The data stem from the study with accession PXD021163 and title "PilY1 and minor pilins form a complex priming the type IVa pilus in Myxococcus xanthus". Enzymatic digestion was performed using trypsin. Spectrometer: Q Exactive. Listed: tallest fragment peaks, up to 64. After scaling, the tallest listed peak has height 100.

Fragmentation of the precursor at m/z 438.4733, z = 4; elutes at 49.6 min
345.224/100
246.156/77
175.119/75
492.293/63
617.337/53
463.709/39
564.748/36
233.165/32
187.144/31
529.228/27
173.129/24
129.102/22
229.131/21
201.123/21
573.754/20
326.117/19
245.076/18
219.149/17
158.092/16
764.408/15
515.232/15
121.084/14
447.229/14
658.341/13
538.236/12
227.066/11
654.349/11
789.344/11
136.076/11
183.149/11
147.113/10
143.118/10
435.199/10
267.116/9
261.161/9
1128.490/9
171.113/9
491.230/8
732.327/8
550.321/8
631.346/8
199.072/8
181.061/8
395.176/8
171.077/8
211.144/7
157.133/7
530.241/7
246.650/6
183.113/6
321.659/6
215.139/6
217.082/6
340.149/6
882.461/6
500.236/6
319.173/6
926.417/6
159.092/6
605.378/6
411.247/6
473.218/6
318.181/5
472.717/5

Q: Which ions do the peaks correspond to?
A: [(175.119, "y1"), (246.156, "y2"), (345.224, "y3"), (492.293, "y4"), (246.650, "y4++"), (605.378, "y5"), (245.076, "b2"), (472.717, "b9++"), (538.236, "b10++"), (573.754, "b11++"), (158.092, "y1-NH3"), (229.131, "y2-NH3"), (227.066, "b2-H2O"), (340.149, "b3-H2O"), (732.327, "b7-H2O"), (435.199, "b8-H2O++"), (926.417, "b9-H2O"), (463.709, "b9-H2O++"), (529.228, "b10-H2O++"), (1128.490, "b11-H2O"), (564.748, "b11-H2O++"), (217.082, "a2"), (143.118, "int(LG-CO)"), (171.113, "int(LG)"), (233.165, "int(LF-CO)"), (261.161, "int(LF)"), (318.181, "int(FVA)"), (473.218, "b9++ isotope")]

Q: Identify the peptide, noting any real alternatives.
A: {"EDLGPTHHGMALFVAR": "firm, 99%"}

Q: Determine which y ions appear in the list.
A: y1, y2, y3, y4 and y5.

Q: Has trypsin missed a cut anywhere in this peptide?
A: None.

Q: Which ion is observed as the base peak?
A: m/z 345.224 represents y3, namely the last 3 residues (VAR), charge 1+.

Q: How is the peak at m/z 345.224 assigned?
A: For m/z 345.224, the assignment is y3: the last 3 residues (VAR), charge 1+.